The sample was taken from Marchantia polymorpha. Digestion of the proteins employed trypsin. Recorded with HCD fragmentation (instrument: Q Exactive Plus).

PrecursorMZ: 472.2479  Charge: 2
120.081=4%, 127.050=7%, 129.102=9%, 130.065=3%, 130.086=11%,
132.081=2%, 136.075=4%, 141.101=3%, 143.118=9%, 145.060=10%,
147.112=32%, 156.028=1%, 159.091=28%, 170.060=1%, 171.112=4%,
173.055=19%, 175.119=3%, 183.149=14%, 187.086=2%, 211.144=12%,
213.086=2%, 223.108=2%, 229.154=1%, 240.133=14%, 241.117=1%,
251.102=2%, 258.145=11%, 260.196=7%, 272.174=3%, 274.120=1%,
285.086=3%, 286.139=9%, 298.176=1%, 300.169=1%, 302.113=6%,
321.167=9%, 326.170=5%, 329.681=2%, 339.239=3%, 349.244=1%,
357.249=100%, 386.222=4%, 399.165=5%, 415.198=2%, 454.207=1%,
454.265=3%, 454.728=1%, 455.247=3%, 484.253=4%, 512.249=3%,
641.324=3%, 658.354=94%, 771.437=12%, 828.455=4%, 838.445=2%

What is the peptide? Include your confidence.
DGLWDPIK
ID confidence: secure

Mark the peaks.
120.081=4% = ?, 127.050=7% = ?, 129.102=9% = y1-H2O, 130.065=3% = ?, 130.086=11% = y1-NH3,
132.081=2% = ?, 136.075=4% = ?, 141.101=3% = ?, 143.118=9% = int GL-CO, 145.060=10% = a2,
147.112=32% = y1, 156.028=1% = ?, 159.091=28% = W immonium, 170.060=1% = ?, 171.112=4% = int GL,
173.055=19% = b2, 175.119=3% = ?, 183.149=14% = int PI-CO, 187.086=2% = ?, 211.144=12% = int PI,
213.086=2% = int DP, 223.108=2% = ?, 229.154=1% = ?, 240.133=14% = ?, 241.117=1% = ?,
251.102=2% = ?, 258.145=11% = a3, 260.196=7% = y2, 272.174=3% = int LW-CO, 274.120=1% = int WD-CO,
285.086=3% = ?, 286.139=9% = b3, 298.176=1% = ?, 300.169=1% = int LW, 302.113=6% = int WD,
321.167=9% = y5-NH3++, 326.170=5% = int DPI, 329.681=2% = y5++, 339.239=3% = y3-H2O, 349.244=1% = ?,
357.249=100% = y3, 386.222=4% = y6++, 399.165=5% = int WDP, 415.198=2% = int LWD, 454.207=1% = b4-H2O,
454.265=3% = y4-H2O, 454.728=1% = ?, 455.247=3% = y4-NH3, 484.253=4% = ?, 512.249=3% = int LWDP,
641.324=3% = y5-NH3, 658.354=94% = y5, 771.437=12% = y6, 828.455=4% = y7, 838.445=2% = ?

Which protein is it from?
acetyl-CoA C-acetyltransferase (Mp_5g14630, A0AAF6BIE1), residues 176 to 183; number of other genes with the same peptide: 1.